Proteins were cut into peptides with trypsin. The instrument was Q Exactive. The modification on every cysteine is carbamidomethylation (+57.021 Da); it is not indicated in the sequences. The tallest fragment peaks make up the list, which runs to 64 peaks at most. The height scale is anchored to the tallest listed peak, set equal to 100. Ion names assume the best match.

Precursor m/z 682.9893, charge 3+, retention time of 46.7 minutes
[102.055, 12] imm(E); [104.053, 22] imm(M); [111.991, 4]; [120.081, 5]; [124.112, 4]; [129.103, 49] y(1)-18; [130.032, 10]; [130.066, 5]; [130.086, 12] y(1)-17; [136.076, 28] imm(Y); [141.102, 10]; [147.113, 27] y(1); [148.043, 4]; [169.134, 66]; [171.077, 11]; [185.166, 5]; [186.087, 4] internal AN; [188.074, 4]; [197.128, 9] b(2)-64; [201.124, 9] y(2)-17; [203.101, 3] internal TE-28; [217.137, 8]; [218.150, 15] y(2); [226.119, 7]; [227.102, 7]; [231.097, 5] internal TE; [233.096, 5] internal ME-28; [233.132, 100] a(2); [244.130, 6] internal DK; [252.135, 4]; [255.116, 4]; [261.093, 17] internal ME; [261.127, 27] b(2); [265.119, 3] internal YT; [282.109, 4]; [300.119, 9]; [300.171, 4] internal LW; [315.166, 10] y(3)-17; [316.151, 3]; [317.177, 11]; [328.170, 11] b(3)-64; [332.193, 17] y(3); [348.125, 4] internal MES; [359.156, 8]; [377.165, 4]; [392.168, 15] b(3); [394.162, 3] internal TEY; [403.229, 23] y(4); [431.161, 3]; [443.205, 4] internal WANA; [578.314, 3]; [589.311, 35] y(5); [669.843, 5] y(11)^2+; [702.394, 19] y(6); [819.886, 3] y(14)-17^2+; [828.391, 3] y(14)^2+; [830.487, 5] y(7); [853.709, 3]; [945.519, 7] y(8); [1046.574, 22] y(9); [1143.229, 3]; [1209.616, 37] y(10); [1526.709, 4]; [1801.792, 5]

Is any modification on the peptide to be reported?
Yes, the peptide bears oxidation on M1.

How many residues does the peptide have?
Length: 17 residues.

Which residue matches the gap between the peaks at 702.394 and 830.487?
A gap of 128.093 fits lysine (K), residue mass 128.095.

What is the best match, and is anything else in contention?
1. M(+15.99)LMESTEYTDKLWANAK - 98%

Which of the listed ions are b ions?
b2 and b3.

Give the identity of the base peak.
For m/z 233.132, the assignment is a(2): the first 2 residues (ML), charge 1+, minus CO.